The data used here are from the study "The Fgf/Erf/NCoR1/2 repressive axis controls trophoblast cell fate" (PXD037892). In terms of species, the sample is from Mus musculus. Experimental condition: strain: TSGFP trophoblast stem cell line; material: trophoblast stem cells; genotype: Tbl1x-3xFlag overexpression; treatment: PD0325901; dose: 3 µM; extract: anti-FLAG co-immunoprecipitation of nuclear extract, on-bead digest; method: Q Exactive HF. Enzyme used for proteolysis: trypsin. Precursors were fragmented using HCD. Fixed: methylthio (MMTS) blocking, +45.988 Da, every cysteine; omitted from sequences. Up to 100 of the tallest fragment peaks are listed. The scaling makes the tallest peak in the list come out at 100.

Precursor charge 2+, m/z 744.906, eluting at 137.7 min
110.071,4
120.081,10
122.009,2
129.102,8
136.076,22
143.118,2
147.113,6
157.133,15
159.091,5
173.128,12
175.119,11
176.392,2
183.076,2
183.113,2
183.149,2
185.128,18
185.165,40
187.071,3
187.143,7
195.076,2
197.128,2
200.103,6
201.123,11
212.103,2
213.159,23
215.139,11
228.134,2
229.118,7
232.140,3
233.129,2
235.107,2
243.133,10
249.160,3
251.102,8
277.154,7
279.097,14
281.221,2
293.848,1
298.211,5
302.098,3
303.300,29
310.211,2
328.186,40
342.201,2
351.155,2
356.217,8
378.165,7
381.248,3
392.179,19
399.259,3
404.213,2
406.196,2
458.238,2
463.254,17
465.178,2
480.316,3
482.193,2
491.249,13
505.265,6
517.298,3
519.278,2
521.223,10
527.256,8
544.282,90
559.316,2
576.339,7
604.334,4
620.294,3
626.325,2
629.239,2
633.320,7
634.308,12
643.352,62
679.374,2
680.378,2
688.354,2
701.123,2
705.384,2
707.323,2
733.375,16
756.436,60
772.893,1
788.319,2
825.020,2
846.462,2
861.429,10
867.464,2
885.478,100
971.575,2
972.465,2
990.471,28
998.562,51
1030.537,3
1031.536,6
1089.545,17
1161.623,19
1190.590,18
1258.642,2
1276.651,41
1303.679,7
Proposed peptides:
  LVDYLEIVPNTGR 0.99
Modified residues: none
Cleavages seen: 9 of 12
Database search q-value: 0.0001
Observed mass: 1487.797 Da
Fragment annotation:
mz,ion
136.076,Imm-Y
175.119,y1
185.165,a2
197.128,internal-VP
212.103,internal-PN
213.159,b2
215.139,internal-LE-CO
232.140,y2
243.133,internal-LE
249.160,internal-YL-CO
251.102,internal-DY-CO
277.154,internal-YL
279.097,internal-DY
310.211,internal-IVP
328.186,b3
342.201,internal-EIV
356.217,internal-LEI
378.165,internal-VDY
392.179,internal-DYL
406.196,internal-YLE
463.254,a4
491.249,b4
519.278,internal-YLEI
521.223,internal-DYLE
527.256,y5-NH3
544.282,y5
576.339,a5
604.334,b5
626.325,y6-NH3
643.352,y6
705.384,a6
733.375,b6
756.436,y7
846.462,b7
867.464,y8-H2O
885.478,y8
998.562,y9
1161.623,y10
1258.642,y11-H2O
1276.651,y11
Another precursor seems to contribute: AILTVEDLTEVER (2+, m/z 744.40): b2 185.128, b3 298.211, b4 399.259, y5 633.320, y7 861.429, y8 990.471, y9 1089.545, y10 1190.590, y11 1303.679